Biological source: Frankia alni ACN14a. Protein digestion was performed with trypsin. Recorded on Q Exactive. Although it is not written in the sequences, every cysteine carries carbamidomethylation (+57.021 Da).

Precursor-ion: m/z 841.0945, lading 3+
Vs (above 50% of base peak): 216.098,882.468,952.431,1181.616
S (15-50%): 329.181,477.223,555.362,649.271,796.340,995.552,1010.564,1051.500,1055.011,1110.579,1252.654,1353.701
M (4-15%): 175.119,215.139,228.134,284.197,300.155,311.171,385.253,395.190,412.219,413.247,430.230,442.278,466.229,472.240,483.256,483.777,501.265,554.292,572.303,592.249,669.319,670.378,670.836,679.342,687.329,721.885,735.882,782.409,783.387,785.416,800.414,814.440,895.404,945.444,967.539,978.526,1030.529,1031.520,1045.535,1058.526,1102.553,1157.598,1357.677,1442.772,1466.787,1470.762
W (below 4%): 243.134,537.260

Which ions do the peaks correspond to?
175.119 y1 +R | 477.223 y4 +ACA | 592.249 y5 +D | 649.271 y6 +G | 796.340 y7 +F | 895.404 y8 +V | 952.431 y9 +G | 1051.500 y10 +V | 1055.011 y20++ | 284.197 b3 +LGL | 1045.535 b9 | 1102.553 b10 +G | 1357.677 b13 +PTG | 679.342 b13++ | 1470.762 b14 +I | 735.882 b14++ | 785.416 b15++ +V | 1442.772 a14 | 300.155 internal GLE

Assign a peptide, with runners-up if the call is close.
LGLEPSRYEGPTGIVGVFGDACAR
Chance of being right: 0.90

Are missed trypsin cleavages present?
missed=1; after R7.

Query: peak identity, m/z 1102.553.
The annotation at m/z 1102.553 is b10, which stands for the first 10 residues (LGLEPSRYEG), charge 1+.

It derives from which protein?
Carboxylate--amine ligase (FRAAL2860, Q0RLV0), residues 154 to 177.

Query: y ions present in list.
y1, y4, y5, y6, y7, y8, y9, y10 and y20.